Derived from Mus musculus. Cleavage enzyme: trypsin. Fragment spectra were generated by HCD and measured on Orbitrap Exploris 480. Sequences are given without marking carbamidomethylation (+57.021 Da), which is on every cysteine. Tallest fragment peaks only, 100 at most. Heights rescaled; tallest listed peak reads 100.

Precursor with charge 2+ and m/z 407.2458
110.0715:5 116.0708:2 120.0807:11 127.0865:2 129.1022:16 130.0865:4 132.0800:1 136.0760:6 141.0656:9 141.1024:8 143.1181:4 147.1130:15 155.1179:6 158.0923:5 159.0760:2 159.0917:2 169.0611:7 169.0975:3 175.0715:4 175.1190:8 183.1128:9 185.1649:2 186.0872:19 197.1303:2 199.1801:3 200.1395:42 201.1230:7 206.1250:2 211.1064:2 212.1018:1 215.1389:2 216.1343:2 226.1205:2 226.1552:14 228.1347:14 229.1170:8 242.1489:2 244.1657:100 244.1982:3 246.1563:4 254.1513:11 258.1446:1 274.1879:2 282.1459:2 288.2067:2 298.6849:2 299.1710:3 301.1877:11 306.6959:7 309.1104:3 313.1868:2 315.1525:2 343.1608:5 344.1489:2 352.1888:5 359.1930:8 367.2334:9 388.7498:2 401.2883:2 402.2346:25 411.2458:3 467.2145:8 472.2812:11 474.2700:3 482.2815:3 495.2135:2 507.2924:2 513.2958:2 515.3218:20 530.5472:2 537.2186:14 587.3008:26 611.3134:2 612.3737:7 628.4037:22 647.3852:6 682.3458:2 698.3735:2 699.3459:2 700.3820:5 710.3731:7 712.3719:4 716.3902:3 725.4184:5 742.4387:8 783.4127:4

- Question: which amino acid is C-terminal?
  Lysine (K)

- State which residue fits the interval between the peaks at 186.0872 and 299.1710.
  Spacing 113.0838 -> leucine or isoleucine (L/I), residue mass 113.0841.

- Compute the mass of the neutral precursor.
  Computed: 812.477 Da. Method: (m/z − 1.00728) × 2.

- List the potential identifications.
  ANLLTGPK, 99%

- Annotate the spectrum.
    244.17 y(2)+
  402.23 y(4)+
  628.40 y(6)+
  515.32 y(5)+
  186.09 b(2)+
  129.10 y(1)-H2O+
  147.11 y(1)+
  226.16 y(2)-H2O+
  301.19 y(3)+
  742.44 y(7)+
  169.06 b(2)-NH3+
  725.42 y(7)-NH3+
  158.09 a(2)+
  130.09 y(1)-NH3+
  299.17 b(3)+
  282.15 b(3)-NH3+